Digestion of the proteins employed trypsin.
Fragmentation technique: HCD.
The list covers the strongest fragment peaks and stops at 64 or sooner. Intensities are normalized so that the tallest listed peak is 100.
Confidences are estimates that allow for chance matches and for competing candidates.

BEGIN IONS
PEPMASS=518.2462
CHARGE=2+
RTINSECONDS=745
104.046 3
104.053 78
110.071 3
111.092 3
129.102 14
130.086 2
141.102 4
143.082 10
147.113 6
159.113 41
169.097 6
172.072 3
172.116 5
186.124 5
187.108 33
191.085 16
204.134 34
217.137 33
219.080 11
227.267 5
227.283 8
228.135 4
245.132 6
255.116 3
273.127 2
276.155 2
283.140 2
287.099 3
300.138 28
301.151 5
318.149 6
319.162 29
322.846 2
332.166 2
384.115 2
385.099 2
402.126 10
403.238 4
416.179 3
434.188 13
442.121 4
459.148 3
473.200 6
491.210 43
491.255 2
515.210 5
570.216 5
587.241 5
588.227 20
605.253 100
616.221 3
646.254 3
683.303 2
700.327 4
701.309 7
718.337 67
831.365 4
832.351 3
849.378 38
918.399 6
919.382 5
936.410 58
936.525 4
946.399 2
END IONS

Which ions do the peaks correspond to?
104.05 (immonium M), 129.10 (y(1)-H2O), 130.09 (y(1)-NH3), 147.11 (y(1)), 159.11 (a(2)), 169.10 (b(2)-H2O), 172.07 (int(NG)), 186.12 (y(2)-H2O), 187.11 (b(2)), 191.09 (int(SM-CO)), 204.13 (y(2)), 217.14 (int(MI-CO)), 219.08 (int(SM)), 228.14 (int(IN)), 245.13 (int(MI)), 287.10 (int(NGD)), 300.14 (b(3)-H2O), 301.15 (y(3)-H2O), 318.15 (b(3)), 319.16 (y(3)), 332.17 (int(SMI)), 402.13 (int(NGDD)), 416.18 (y(4)-H2O), 434.19 (y(4)), 473.20 (y(5)-H2O), 491.21 (y(5)), 587.24 (y(6)-H2O), 588.23 (y(6)-NH3), 605.25 (y(6)), 700.33 (y(7)-H2O), 701.31 (y(7)-NH3), 718.34 (y(7)), 831.37 (y(8)-H2O), 832.35 (b(8)), 849.38 (y(8)), 918.40 (y(9)-H2O), 919.38 (y(9)-NH3), 936.41 (y(9))

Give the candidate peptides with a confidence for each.
1. VSMINGDDGK (confidence 90%)

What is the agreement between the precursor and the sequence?
Calculated m/z: 518.2424; error: +7.3 ppm.

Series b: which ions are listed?
b2, b3 and b8.